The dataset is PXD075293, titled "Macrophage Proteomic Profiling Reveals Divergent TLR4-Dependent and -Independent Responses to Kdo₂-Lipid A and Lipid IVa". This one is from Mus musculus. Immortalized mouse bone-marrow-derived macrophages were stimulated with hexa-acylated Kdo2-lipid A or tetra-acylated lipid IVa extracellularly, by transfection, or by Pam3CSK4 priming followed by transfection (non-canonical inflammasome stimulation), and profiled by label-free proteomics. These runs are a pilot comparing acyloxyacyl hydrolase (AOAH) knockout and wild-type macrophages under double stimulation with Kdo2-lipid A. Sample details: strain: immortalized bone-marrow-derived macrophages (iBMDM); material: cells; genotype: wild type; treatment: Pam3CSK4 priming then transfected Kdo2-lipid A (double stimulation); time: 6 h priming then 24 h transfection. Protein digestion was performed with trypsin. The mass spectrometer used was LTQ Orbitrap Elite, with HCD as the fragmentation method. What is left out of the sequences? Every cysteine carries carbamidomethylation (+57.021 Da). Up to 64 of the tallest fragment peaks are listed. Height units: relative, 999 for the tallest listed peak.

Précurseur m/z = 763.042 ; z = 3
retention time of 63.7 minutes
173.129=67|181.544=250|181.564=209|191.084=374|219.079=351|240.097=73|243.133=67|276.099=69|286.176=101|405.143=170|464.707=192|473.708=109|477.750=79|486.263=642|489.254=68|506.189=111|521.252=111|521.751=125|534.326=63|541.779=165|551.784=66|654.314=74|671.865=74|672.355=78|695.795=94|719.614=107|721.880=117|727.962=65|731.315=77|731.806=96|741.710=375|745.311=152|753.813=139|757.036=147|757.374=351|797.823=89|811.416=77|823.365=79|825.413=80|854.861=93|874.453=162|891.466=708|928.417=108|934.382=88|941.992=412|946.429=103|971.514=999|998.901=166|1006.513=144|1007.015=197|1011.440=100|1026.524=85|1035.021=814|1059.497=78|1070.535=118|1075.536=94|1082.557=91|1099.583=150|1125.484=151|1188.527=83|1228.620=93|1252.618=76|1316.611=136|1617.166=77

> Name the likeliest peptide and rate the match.
M(ox)AGETPELTLEQPPQDASTKK
Reliability: confident, 99%

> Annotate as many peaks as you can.
191.084 (a2) | 219.079 (b2) | 243.133 (internal EL) | 276.099 (b3) | 405.143 (b4) | 477.750 (y9-NH3(2+)) | 486.263 (y9(2+)) | 506.189 (b5) | 534.326 (y5) | 541.779 (y10-NH3(2+)) | 721.880 (y13(2+)) | 741.710 (precursor-CH4SO(3+)) | 757.036 (precursor-H2O(3+)) | 757.374 (precursor-NH3(3+)) | 874.453 (y8) | 891.466 (y16(2+)) | 928.417 (b9-H2O) | 941.992 (y17(2+)) | 946.429 (b9) | 971.514 (y9) | 1006.513 (y18(2+)) | 1007.015 (y18(2+) 13C) | 1026.524 (y19-NH3(2+)) | 1035.021 (y19(2+)) | 1059.497 (b10) | 1070.535 (y20(2+)) | 1082.557 (y10-NH3) | 1099.583 (y10) | 1188.527 (b11) | 1228.620 (y11) | 1316.611 (b12)

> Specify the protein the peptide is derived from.
Apoptosis regulator BAX (Bax, Q07813), residues 38 to 58; it is shared, with other genes numbering 1.

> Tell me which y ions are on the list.
y5, y8, y9, y10, y11, y13, y16, y17, y18, y19 and y20.

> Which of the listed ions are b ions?
b2, b3, b4, b5, b9, b10, b11 and b12.